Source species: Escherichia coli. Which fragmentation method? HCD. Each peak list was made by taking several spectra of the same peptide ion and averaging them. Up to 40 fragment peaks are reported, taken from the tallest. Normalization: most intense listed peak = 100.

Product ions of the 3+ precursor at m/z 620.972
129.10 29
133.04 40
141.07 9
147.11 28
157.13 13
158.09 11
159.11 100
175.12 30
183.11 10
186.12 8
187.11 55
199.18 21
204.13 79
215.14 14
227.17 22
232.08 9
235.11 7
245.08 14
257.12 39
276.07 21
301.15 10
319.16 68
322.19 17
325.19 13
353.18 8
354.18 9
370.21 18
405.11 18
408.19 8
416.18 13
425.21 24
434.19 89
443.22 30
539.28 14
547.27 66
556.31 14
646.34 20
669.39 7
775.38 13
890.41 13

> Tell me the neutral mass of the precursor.
1859.894 Da, i.e. (m/z − 1.00728) × 3.

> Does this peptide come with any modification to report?
Yes, record carbamidomethylation on C10, deamidation on N15 and deamidation on N16.

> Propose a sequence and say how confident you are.
SVANAIIAAC[Carbamidomethyl]DEVLN[Deamidated]N[Deamidated]GK 99%

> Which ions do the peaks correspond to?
{"129.10": "y1-H2O", "133.04": "imm(C(cam))", "147.11": "y1", "159.11": "a2", "186.12": "y2-H2O", "187.11": "b2", "199.18": "internal-II-CO", "204.13": "y2", "227.17": "internal-II", "232.08": "internal-AC[Carbamidomethyl]", "245.08": "internal-DE", "257.12": "internal-ANA", "276.07": "internal-C[Carbamidomethyl]D", "301.15": "y3-H2O", "319.16": "y3", "354.18": "b4-H2O", "370.21": "internal-ANAI", "405.11": "internal-C[Carbamidomethyl]DE", "416.18": "y4-H2O", "425.21": "b5-H2O", "434.19": "y4", "443.22": "b5", "539.28": "b6-NH3", "547.27": "y5", "556.31": "b6", "646.34": "y6", "669.39": "b7", "775.38": "y7", "890.41": "y8"}

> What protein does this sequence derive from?
Aspartate ammonia-lyase (aspA, P0AC38), residues 71 to 88.

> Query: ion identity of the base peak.
Peak m/z 159.11 -> a2: the first 2 residues (SV), charge 1+, minus CO.

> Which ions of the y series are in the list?
y1, y2, y3, y4, y5, y6, y7 and y8.

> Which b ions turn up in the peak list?
b2, b5, b6 and b7.